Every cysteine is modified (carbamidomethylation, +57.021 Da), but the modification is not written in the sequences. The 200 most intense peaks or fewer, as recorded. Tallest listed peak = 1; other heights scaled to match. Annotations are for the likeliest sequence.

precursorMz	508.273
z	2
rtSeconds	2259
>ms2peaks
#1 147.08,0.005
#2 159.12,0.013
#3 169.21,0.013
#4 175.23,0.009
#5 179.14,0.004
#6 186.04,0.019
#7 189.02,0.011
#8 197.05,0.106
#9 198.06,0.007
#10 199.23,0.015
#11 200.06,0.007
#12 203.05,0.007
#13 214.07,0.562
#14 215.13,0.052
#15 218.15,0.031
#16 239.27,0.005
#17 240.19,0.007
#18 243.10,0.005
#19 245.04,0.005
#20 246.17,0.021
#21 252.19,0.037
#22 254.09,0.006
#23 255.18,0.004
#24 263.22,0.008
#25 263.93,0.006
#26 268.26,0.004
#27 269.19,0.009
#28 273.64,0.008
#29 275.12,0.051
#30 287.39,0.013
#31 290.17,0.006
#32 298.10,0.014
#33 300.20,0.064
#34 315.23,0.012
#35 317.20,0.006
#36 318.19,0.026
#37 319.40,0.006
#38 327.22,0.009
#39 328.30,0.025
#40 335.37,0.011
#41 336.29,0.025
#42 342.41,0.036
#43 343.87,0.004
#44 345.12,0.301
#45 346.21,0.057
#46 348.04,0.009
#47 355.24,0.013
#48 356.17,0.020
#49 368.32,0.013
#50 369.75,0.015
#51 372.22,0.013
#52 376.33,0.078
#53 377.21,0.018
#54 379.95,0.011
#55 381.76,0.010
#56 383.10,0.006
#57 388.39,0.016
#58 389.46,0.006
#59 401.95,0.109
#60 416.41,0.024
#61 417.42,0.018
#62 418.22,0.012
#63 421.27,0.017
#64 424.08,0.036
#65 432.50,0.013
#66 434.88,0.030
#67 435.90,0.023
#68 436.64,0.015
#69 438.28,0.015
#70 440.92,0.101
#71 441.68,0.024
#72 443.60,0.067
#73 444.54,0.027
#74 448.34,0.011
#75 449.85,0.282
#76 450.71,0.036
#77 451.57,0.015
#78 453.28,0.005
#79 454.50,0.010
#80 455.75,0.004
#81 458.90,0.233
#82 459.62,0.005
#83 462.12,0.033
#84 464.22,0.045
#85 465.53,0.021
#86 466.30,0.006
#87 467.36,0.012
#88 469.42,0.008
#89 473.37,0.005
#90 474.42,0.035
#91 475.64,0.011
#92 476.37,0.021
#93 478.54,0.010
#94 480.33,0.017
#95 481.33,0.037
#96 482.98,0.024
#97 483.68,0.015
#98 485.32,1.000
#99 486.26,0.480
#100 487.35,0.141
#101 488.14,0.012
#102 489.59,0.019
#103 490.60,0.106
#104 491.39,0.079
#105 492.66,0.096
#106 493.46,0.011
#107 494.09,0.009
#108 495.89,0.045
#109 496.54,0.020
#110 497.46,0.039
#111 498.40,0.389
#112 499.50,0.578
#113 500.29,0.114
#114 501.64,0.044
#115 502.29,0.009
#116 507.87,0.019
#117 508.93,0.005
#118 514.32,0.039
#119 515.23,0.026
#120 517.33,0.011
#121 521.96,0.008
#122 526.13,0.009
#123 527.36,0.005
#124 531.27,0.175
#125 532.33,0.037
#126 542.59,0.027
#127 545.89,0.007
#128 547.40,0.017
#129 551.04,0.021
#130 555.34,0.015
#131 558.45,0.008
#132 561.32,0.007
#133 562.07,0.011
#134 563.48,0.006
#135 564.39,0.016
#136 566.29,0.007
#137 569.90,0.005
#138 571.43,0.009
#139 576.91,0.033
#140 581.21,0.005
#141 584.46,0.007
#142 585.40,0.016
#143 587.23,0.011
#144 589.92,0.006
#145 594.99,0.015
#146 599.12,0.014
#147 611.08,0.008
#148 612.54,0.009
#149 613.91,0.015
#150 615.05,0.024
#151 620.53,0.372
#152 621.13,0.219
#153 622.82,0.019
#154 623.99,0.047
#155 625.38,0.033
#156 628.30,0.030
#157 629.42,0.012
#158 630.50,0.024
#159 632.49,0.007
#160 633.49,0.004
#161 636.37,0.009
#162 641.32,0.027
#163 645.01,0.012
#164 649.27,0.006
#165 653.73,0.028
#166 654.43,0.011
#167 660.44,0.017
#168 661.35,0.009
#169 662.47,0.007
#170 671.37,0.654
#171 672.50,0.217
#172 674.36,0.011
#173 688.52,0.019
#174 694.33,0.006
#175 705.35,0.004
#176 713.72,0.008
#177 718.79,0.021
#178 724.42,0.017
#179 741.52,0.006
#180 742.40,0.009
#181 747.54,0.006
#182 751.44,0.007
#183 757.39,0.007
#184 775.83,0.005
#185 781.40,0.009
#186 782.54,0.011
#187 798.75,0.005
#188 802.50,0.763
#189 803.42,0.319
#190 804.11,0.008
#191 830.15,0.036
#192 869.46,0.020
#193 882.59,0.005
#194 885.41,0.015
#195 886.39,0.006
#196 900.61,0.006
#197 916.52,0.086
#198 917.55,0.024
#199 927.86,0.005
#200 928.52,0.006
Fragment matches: 218.15 (y2 +AK); 275.12 (y3 +G); 485.32 (y5 +PL); 671.37 (y6 +W); 802.50 (y7 +M); 401.95 (y7++); 916.52 (y8 +N); 458.90 (y8++); 214.07 (b2 +VN); 345.12 (b3 +M); 531.27 (b4 +W); 628.30 (b5 +P); 869.46 (b8 +LGA); 197.05 (b2-NH3); 514.32 (b4-NH3); 499.50 (parent-H2O++); 532.33 (b4 13C); 629.42 (b5 13C); 672.50 (y6 13C); 803.42 (y7 13C); 917.55 (y8 13C)
ID: VNMWPLGAK (prob. 0.99)
Modifications: none; Elemental formula: C47H74N12O11S; Calculated monoisotopic mass: 1014.5321 Da; Bond coverage: 8 of 8; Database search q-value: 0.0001; Organism: Trypanosoma brucei; Precursor neutral mass: 1014.531 Da; Residues whose order the peaks leave open: none

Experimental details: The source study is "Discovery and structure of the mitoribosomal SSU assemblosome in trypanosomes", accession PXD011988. Sample organism: Trypanosoma brucei brucei TREU927. Digestion was done with trypsin. Recorded on LTQ Orbitrap Elite. MS2 resolution: low (0.5 m/z tolerance).